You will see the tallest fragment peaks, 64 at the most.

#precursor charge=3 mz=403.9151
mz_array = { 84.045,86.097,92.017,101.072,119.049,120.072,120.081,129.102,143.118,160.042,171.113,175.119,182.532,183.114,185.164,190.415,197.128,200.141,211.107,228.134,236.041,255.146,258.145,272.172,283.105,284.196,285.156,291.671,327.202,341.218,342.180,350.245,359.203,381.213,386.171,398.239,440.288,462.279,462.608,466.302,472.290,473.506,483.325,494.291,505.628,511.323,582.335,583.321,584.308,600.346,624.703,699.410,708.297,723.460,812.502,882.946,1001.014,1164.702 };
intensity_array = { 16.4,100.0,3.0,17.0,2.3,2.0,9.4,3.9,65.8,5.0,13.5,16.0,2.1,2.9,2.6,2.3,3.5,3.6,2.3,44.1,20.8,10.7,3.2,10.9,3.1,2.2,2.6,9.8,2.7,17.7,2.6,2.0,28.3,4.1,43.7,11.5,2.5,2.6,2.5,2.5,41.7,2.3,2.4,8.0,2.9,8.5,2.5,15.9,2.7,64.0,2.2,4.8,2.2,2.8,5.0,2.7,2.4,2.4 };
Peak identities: 175.119 is y1 +R, 272.172 is y2 +P, 359.203 is y3 +S, 472.290 is y4 +I, 600.346 is y5 +Q, 699.410 is y6 +V, 812.502 is y7 +L, 171.113 is b2 +GI, 284.196 is b3 +L, 398.239 is b4 +N, 511.323 is b5 +L, 255.146 is y2-NH3, 342.180 is y3-NH3, 228.134 is y4-NH3²⁺, 582.335 is y5-H2O, 583.321 is y5-NH3, 291.671 is y5-H2O²⁺, 381.213 is b4-NH3, 494.291 is b5-NH3, 143.118 is a2, 483.325 is a5, 327.202 is int(NLV), 341.218 is int(ILN), 440.288 is int(LNLV), 84.045 is Q-NH3 immonium, 86.097 is L/I immonium, 101.072 is Q immonium
Top candidate: GILNLVQISPR
Estimated probability: 0.99
PTMs: none; Chemical formula: C54H96N16O15; Precursor mass error: -0.5 ppm; Matched intensity: 78%; Bond coverage: 9 of 10; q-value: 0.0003; Precursor neutral mass: 1208.723 Da; Order not shown by the fragments: G1-I2

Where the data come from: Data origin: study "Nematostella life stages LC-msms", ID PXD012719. The sample derives from Nematostella vectensis. The digestion used trypsin. The peptides were measured on Q Exactive. Processing: isotope clusters collapsed and converted to charge 1; other peaks left as measured.